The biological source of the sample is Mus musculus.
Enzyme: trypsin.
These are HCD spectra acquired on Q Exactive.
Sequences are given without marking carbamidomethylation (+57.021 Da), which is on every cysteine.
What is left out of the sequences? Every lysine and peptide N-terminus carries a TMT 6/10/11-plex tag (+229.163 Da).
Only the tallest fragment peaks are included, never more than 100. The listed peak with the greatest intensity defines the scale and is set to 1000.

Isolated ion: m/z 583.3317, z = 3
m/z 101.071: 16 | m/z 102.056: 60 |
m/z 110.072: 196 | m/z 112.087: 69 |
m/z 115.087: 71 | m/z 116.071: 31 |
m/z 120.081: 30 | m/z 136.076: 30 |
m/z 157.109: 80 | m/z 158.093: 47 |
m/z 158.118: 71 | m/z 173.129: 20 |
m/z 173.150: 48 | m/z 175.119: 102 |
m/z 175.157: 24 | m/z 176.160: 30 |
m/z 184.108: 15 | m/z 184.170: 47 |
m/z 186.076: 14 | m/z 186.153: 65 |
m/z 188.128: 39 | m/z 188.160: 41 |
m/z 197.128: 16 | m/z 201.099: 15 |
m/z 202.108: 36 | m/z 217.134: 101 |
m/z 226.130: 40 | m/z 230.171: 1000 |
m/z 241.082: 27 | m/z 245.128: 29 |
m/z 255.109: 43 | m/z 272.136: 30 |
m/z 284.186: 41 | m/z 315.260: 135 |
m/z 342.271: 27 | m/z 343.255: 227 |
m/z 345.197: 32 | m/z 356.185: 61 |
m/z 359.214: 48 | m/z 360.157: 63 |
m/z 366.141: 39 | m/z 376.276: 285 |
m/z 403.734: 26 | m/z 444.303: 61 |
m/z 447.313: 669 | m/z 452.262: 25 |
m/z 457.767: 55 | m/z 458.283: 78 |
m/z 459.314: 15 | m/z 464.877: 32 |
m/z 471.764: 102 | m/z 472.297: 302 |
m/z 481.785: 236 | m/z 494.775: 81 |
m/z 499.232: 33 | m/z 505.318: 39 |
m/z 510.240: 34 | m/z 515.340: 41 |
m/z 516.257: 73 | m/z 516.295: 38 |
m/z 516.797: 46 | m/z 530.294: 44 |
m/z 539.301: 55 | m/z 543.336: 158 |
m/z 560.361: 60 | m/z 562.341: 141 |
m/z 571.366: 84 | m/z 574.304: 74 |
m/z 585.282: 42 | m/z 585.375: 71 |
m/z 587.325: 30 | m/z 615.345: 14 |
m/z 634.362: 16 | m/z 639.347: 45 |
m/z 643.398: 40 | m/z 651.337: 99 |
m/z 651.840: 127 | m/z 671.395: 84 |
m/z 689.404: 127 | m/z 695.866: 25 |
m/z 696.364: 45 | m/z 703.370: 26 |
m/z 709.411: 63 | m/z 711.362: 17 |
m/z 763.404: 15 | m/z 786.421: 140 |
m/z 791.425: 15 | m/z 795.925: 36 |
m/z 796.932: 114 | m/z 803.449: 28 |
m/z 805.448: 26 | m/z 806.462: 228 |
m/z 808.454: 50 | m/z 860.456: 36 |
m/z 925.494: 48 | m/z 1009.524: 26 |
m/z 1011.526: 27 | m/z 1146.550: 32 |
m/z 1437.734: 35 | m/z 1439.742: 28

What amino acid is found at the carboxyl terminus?
That is lysine (K).

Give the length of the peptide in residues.
11 residues in total.

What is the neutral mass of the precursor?
A neutral mass of 1746.973 Da follows from (m/z − 1.00728) × 3.

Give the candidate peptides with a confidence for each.
IEAQN[Deamidated]RPFDAK
Conf.: 99%

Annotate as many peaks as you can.
376.28 -> y1 | 447.31 -> y2 | 562.34 -> y3 | 709.41 -> y4 | 806.46 -> y5 | 403.73 -> y5++ | 481.79 -> y6++ | 539.30 -> y7++ | 703.37 -> y10++ | 343.26 -> b1 | 472.30 -> b2 | 543.34 -> b3 | 671.40 -> b4 | 786.42 -> b5 | 471.76 -> b6++ | 651.34 -> b9++ | 530.29 -> y7-H2O++ | 925.49 -> b6-NH3 | 315.26 -> a1 | 444.30 -> a2 | 515.34 -> a3 | 643.40 -> a4 | 217.13 -> internal-PF-CO | 245.13 -> internal-PF | 272.14 -> internal-N[Deamidated]R | 360.16 -> internal-PFD | 516.26 -> internal-N[Deamidated]RPF | 101.07 -> Imm-Q | 102.06 -> Imm-E | 112.09 -> Imm-R-NH3 | 120.08 -> Imm-F | 230.17 -> intact tag | 651.84 -> b9++ 13C

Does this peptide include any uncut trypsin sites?
Missed sites: 0.

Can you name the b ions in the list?
b1, b2, b3, b4, b5, b6 and b9.

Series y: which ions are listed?
y1, y2, y3, y4, y5, y6, y7 and y10.

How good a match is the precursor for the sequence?
The error is +3.6 ppm, given a calculated m/z of 583.3296.